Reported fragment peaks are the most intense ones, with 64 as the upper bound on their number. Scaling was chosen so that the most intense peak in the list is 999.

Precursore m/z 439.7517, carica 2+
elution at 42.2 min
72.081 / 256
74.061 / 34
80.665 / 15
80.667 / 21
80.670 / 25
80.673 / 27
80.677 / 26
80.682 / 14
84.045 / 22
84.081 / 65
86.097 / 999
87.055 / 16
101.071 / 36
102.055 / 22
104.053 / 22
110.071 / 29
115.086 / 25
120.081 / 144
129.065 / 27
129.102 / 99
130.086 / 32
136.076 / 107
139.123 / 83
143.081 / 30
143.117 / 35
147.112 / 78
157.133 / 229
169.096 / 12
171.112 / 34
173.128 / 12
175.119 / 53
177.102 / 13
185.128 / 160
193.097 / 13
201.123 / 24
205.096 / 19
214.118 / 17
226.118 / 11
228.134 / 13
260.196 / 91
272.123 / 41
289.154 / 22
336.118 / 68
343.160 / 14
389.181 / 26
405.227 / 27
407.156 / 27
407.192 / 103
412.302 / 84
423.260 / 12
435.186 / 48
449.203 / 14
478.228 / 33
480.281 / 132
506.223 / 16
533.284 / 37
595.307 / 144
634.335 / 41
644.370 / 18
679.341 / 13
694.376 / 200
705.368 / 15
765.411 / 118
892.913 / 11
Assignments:
mz,ion
147.11,y(1) +K
260.20,y(2) +I
423.26,y(3) +Y
480.28,y(4) +G
595.31,y(5) +D
694.38,y(6) +V
765.41,y(7) +A
185.13,b(2) +LA
129.10,y(1)-H2O
130.09,y(1)-NH3
289.15,y(5)-H2O++
157.13,a(2)
143.12,AV-CO internal
171.11,AV internal
272.12,VDG internal
336.12,DGY internal
343.16,AVDG internal
435.19,VDGY internal
449.20,DGYI internal
72.08,V immonium
84.08,K-NH3 immonium
86.10,L/I immonium
136.08,Y immonium
Suggested sequence: LAVDGYIK 99%
Mods: none | Backbone bonds with an ion: 7 of 7 | Source protein: Putative nadh-ubiquinone oxidoreductase 42 kD subunit (G4VN60) | Location: 26-33 | Residues whose order the peaks leave open: none
Probable second peptide in the scan: GAVAAAATATQMVR, 3+, precursor 439.90. Ions: b(2) 129.07, y(1) 175.12, b(3) 228.13, y(3) 405.23, y(4) 533.28, y(5) 634.34, y(6) 705.37

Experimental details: Sample: Schistosoma mansoni. Sample details: material: esophageal fragment of adult worm; time: adult, 45 days after mouse infection. Digestion of the proteins employed trypsin. These spectra were measured on Q Exactive HF.